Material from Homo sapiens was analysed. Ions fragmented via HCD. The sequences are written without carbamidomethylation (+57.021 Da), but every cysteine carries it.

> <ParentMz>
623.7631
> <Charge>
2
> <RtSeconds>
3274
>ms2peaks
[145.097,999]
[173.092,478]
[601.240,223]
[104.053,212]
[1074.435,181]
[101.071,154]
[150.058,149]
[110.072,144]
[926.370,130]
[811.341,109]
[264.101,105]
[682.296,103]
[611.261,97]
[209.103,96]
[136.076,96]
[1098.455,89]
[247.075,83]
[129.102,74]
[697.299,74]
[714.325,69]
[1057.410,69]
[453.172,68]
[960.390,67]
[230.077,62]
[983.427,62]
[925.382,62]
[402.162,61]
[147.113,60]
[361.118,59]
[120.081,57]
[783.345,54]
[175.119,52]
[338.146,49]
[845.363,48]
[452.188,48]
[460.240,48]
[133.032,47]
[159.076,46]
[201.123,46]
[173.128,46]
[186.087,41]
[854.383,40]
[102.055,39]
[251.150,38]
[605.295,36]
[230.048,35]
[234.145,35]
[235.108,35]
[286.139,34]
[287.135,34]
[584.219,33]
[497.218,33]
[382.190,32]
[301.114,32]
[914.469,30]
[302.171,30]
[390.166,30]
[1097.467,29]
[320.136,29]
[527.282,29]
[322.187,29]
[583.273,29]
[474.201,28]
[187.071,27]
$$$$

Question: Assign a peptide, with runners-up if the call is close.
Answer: TANDMIHAENM (high)

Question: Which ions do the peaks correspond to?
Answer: E immonium 102.055 | M immonium 104.053 | H immonium 110.072 | a2 145.097 | y1 150.058 | b2 173.092 | int. AN 186.087 | int. HA 209.103 | int. ND 230.077 | y2-NH3 247.075 | int. IH 251.150 | y2 264.101 | b3 287.135 | int. AND 301.114 | int. HAE-H2O 320.136 | int. IHA 322.187 | int. HAE 338.146 | int. NDM 361.118 | int. MIH 382.190 | b4 402.162 | int. HAEN 452.188 | int. NDMI 474.201 | int. DMIH 497.218 | y5 601.240 | y6-NH3 697.299 | y6 714.325 | b7 783.345 | y7 845.363 | b8 854.383 | y8 960.390 | b9 983.427 | y9-NH3 1057.410 | y9 1074.435 | b10 1097.467

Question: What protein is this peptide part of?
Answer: Moesin (MSN, P26038), residues 539 to 549.

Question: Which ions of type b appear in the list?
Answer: b2, b3, b4, b7, b8, b9 and b10.